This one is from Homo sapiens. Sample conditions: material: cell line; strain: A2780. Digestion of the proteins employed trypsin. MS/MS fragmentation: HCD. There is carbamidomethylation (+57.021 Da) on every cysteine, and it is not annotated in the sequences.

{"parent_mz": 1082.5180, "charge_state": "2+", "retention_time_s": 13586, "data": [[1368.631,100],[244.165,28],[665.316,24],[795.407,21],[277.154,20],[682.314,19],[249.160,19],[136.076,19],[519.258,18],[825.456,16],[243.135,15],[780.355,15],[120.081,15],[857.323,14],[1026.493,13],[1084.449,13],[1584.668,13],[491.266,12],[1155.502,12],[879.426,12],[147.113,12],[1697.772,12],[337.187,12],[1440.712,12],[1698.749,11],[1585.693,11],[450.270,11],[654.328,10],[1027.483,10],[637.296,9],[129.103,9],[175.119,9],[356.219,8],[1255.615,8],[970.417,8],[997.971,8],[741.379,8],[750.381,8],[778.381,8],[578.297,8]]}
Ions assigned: 120.081 = F immonium, 129.103 = y1-H2O, 136.076 = Y immonium, 147.113 = y1, 249.160 = a2, 277.154 = b2, 491.266 = y4, 578.297 = y5, 654.328 = a6, 682.314 = b6, 778.381 = b7-NH3, 780.355 = y7, 795.407 = b7, 879.426 = y8, 1026.493 = y9, 1368.631 = y12
Possible peptides:
1. IYFGSNIPNMFVDSSCALK isolated at M+1 (90%)
PTMs: only the fixed ones; Chemical formula: C97H147N23O29S2; Matched intensity: 51%; Backbone bonds with an ion: 9 of 18; Source protein: Erlin-1 (ERLIN1, O75477); Residues: 297-315; Organism: Homo sapiens; Stretches of unproven order: I1-Y2, F3-N6, P8-M10, D13-S14, C16-L18